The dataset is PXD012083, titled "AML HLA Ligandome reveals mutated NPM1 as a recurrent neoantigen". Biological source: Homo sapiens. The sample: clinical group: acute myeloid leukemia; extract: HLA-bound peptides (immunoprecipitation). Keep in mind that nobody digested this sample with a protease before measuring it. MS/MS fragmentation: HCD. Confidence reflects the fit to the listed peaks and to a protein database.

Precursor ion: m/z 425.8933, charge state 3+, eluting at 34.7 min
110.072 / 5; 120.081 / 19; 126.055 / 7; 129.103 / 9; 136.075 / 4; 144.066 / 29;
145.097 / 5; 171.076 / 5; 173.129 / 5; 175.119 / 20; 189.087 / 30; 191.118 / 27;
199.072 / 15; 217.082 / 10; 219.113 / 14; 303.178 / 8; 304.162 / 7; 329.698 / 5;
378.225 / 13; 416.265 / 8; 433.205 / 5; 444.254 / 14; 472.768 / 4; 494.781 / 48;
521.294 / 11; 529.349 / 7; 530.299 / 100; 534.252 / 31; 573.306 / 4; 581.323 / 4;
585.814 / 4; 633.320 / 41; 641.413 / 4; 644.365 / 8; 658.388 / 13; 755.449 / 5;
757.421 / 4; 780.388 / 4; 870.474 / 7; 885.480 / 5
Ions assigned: {"175.119": "y1 +R", "303.178": "y2 +Q", "416.265": "y3 +I", "529.349": "y4 +I", "644.365": "y5 +D", "444.254": "y7^2 +SR", "494.781": "y8^2 +T", "530.299": "y9^2 +A", "217.082": "b2 +DT", "870.474": "y7-NH3", "521.294": "y9-H2O^2", "199.072": "b2-H2O", "189.087": "a2"}
Sequences that fit:
1. DTATSRDIIQR, 99%
Theoretical neutral mass: 1274.6579 Da
Mass error: +0.2 ppm
Matched intensity: 50%
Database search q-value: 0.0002
Source protein: Neuron navigator 3 (NAV3, Q8IVL0)
Position in protein: 858-868
Precursor neutral mass: 1274.658 Da
Order not fixed by the main ion series: D1-T2, S5-R6